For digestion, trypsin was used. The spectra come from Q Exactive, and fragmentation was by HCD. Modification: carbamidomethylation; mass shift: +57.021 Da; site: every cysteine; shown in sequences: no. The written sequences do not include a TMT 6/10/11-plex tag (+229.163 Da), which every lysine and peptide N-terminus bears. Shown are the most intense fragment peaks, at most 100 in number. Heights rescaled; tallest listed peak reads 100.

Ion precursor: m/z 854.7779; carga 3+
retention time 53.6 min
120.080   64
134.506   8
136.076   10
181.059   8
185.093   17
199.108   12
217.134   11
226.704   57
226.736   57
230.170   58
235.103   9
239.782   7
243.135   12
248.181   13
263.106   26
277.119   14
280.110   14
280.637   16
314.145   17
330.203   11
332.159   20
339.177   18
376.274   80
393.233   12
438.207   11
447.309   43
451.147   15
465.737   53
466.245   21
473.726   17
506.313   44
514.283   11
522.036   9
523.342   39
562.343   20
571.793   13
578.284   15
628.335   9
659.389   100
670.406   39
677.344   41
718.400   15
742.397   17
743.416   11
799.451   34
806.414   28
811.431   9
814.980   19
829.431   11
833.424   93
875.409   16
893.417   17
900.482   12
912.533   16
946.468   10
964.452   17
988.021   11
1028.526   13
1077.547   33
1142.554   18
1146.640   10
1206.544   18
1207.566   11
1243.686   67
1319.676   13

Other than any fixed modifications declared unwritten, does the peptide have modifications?
Yep: oxidation on M1.

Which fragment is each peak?
376.274 is y1 +K | 523.342 is y2 +F | 670.406 is y3 +F | 799.451 is y4 +E | 912.533 is y5 +L | 1146.640 is y7 +SF | 1243.686 is y8 +P | 578.284 is b3 +M[Oxidation]NS | 677.344 is b4 +V | 893.417 is b6 +ES | 964.452 is b7 +A | 1206.544 is b9 +QN | 506.313 is y2-NH3 | 514.283 is b3-CH4SO | 742.397 is b5-CH4SO | 829.431 is b6-CH4SO | 875.409 is b6-H2O | 1028.526 is b8-CH4SO | 1142.554 is b9-CH4SO | 314.145 is internal AQN | 332.159 is internal PSF | 120.080 is Imm-F | 230.170 is intact tag | 1207.566 is b9 M+1

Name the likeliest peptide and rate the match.
1. M[Oxidation]NSVESAQNIPSFLEFFK | very high
Likely co-fragmented peptide: YLPDDPFLECFEFPDAK, 3+, precursor 854.42. Ions: 447.309 is y2 | 562.343 is y3 | 659.389 is y4 | 718.400 is b4 | 833.424 is b5 | 1077.547 is b7 | 1319.676 is b9